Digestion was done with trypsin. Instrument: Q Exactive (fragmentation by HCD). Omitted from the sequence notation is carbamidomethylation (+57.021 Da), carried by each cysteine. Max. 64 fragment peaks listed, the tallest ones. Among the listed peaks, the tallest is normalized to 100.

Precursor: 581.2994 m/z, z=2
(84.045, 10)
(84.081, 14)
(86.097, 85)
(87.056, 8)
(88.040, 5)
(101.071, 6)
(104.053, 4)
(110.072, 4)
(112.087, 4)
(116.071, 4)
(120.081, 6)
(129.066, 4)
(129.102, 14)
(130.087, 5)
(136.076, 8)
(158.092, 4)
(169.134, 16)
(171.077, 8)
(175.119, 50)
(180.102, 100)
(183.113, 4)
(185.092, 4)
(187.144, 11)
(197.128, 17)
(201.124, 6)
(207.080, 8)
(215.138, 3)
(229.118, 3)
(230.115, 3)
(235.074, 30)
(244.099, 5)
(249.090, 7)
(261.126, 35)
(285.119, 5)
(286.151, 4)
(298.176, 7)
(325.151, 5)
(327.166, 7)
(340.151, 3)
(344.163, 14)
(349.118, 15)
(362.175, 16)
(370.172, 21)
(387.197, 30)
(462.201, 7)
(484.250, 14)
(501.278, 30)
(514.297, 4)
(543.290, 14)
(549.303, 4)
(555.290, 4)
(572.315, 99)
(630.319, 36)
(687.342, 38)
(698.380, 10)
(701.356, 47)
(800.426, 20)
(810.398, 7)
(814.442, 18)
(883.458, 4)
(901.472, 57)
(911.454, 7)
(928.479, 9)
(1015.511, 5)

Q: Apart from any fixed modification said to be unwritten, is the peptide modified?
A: Yes, record oxidation on M2.

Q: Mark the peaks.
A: y1 +R at 175.119; y4 +PTQ at 501.278; y5 +A at 572.315; y6 +D at 687.342; y7 +L at 800.426; y8 +T at 901.472; b2 +LM(ox) at 261.126; b3 +T at 362.175; y1-NH3 at 158.092; y2-NH3 at 286.151; y3-NH3 at 387.197; y4-NH3 at 484.250; y5-NH3 at 555.290; y8-H2O at 883.458; b2-CH4SO at 197.128; b3-CH4SO at 298.176; b3-H2O at 344.163; p-CH4SO²⁺ at 549.303; internal TL-CO at 187.144; internal LD-CO at 201.124; internal TL at 215.138; internal LD at 229.118; internal TQ at 230.115; internal M(ox)T at 249.090; internal PTQ at 327.166; immonium Q-NH3 at 84.045; immonium L/I at 86.097; immonium D at 88.040; immonium Q at 101.071; immonium M at 104.053; immonium R-NH3 at 112.087

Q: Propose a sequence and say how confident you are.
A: LM(ox)TLDAPTQR
ID confidence: 0.99
Other contenders: none

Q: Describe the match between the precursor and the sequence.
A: The error is -1.5 ppm, given a calculated m/z of 581.3003.